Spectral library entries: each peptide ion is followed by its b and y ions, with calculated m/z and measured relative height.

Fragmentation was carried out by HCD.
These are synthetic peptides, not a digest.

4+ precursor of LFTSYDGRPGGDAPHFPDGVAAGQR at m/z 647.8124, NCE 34
175.119,17% = y1 | 261.160,25% = b2 | 360.199,5% = y3 | 362.207,4% = b3 | 431.236,6% = y4
435.725,12% = y9++ | 502.273,13% = y5 | 509.259,11% = y10++ | 577.789,6% = y11++ | 601.342,3% = y6
621.307,9% = y19+++ | 626.315,7% = y12++ | 633.791,2% = b12++ | 658.363,32% = y7 | 661.834,5% = y13++
743.014,4% = y22+++ | 743.684,4% = b22+++ | 773.390,13% = y8 | 776.697,16% = y23+++ | 825.719,4% = y24+++
870.443,100% = y9 | 1017.511,17% = y10 | 1154.570,6% = y11

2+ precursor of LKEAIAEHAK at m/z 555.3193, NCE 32
147.113,10% = y1 | 218.150,8% = y2 | 242.186,32% = b2 | 355.209,15% = y3 | 371.229,20% = b3
442.266,8% = b4 | 446.748,3% = b8++ | 484.251,7% = y4 | 498.777,42% = y9++ | 668.373,21% = y6
739.410,42% = y7 | 755.430,2% = b7 | 868.452,100% = y8 | 892.489,4% = b8

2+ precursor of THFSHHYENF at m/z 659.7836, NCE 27
166.086,7% = y1 | 239.114,100% = b2 | 280.129,24% = y2 | 374.170,12% = b6++ | 386.182,26% = b3
409.172,5% = y3 | 455.701,16% = b7++ | 473.214,6% = b4 | 520.223,49% = b8++ | 540.730,2% = y8++
572.235,6% = y4 | 577.244,71% = b9++ | 609.260,27% = y9++ | 610.273,12% = b5 | 709.294,22% = y5
747.332,27% = b6 | 846.353,10% = y6 | 910.395,19% = b7 | 933.385,22% = y7 | 1039.438,22% = b8
1080.453,69% = y8 | 1153.481,3% = b9

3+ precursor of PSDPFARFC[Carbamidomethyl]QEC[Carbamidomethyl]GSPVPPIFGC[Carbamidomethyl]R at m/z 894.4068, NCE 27
175.119,3% = y1 | 185.092,4% = b2 | 300.119,16% = b3 | 392.171,4% = y3 | 423.718,88% = y7++
521.779,5% = y9++ | 539.240,6% = y4 | 603.772,2% = b10++ | 652.324,3% = y5 | 668.293,6% = b11++
748.308,7% = b12++ | 749.376,12% = y6 | 771.378,3% = b7 | 776.819,5% = b13++ | 820.335,26% = b14++
846.429,100% = y7 | 868.861,5% = b15++ | 918.396,21% = b16++ | 945.497,6% = y8 | 1042.550,48% = y9
1069.490,3% = y18++ | 1078.477,4% = b9 | 1129.582,6% = y10 | 1186.604,8% = y11 | 1191.551,10% = y20++
1206.536,3% = b10 | 1335.579,4% = b11 | 1639.663,6% = b14 | 1835.784,5% = b16

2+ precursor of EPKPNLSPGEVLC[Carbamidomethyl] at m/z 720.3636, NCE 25
179.048,100% = y1 | 227.103,1% = b2 | 292.133,76% = y2 | 355.198,3% = b3 | 391.201,6% = y3
525.267,13% = b10++ | 566.293,9% = b5 | 574.801,18% = b11++ | 631.343,11% = b12++ | 674.318,42% = y6
679.377,5% = b6 | 761.350,15% = y7 | 766.409,14% = b7 | 920.484,4% = b9 | 1049.526,17% = b10
1085.530,5% = y10 | 1148.595,38% = b11 | 1261.679,22% = b12

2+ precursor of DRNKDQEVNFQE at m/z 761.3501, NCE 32
148.060,6% = y1 | 272.135,10% = b2 | 276.119,45% = y2 | 379.183,5% = b6++ | 386.178,10% = b3
423.187,27% = y3 | 443.704,20% = b7++ | 493.239,40% = b8++ | 514.273,27% = b4 | 537.230,12% = y4
550.260,49% = b9++ | 623.794,66% = b10++ | 629.300,83% = b5 | 636.299,4% = y5 | 687.823,39% = b11++
703.837,6% = y11++ | 757.359,37% = b6 | 886.401,95% = b7 | 893.400,3% = y7 | 985.470,97% = b8
1099.513,100% = b9 | 1246.581,49% = b10

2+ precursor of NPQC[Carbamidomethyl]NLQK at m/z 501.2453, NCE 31
147.113,35% = y1 | 275.171,13% = y2 | 444.224,100% = y7++ | 662.329,34% = y5 | 790.388,10% = y6

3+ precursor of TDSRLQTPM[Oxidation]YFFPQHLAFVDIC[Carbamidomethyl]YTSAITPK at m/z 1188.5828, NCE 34
147.113,19% = y1 | 244.166,100% = y2 | 345.213,40% = y3 | 460.215,9% = b4 | 605.282,19% = b10++
616.366,16% = y6 | 701.358,12% = b6 | 802.405,29% = b7 | 880.477,10% = y8 | 933.436,10% = b15++
982.501,12% = y17++ | 989.978,27% = b16++ | 1025.496,21% = b17++ | 1031.027,10% = y18++ | 1040.508,20% = y9
1099.030,13% = b18++ | 1104.562,10% = y19++ | 1148.565,14% = b19++ | 1153.592,16% = y10 | 1206.078,27% = b20++
1268.619,19% = y11 | 1356.625,17% = b11 | 1367.688,20% = y12 | 1503.694,42% = b12 | 1514.756,13% = y13
1585.793,22% = y14 | 1728.805,15% = b14

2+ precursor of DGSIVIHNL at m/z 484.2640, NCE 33
132.102,13% = y1 | 173.056,33% = b2 | 246.145,12% = y2 | 260.088,39% = b3 | 373.172,6% = b4
383.204,100% = y3 | 418.717,2% = b8++ | 472.240,5% = b5 | 496.288,38% = y4 | 585.324,1% = b6
595.356,63% = y5 | 708.440,11% = y6 | 722.383,4% = b7 | 795.472,7% = y7 | 836.426,2% = b8
852.494,6% = y8

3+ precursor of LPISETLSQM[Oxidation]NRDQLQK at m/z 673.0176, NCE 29
147.113,8% = y1 | 211.144,45% = b2 | 275.171,7% = y2 | 324.228,5% = b3 | 388.255,3% = y3
411.260,3% = b4 | 516.314,7% = y4 | 524.764,1% = y8++ | 540.303,1% = b5 | 588.793,1% = y9++
631.341,2% = y5 | 632.309,9% = y10++ | 641.350,4% = b6 | 688.851,8% = y11++ | 739.375,17% = y12++
751.369,2% = b13++ | 787.442,1% = y6 | 803.896,13% = y13++ | 815.399,43% = b14++ | 847.412,100% = y14++
871.941,19% = b15++ | 901.485,2% = y7 | 903.954,40% = y15++ | 952.481,14% = y16++ | 1048.520,1% = y8
1176.579,1% = y9 | 1263.611,4% = y10

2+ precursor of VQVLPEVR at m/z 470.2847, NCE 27
175.119,2% = y1 | 228.134,61% = b2 | 250.645,5% = y4++ | 274.187,10% = y2 | 307.187,1% = y5++
327.203,23% = b3 | 403.230,1% = y3 | 420.751,3% = y7++ | 440.287,2% = b4 | 500.283,45% = y4
613.367,35% = y5 | 666.382,1% = b6 | 712.435,100% = y6 | 840.494,4% = y7

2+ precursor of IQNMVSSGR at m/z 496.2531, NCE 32
242.150,26% = b2 | 356.193,18% = b3 | 406.204,29% = y4 | 505.273,35% = y5 | 636.313,26% = y6
750.356,100% = y7 | 878.415,9% = y8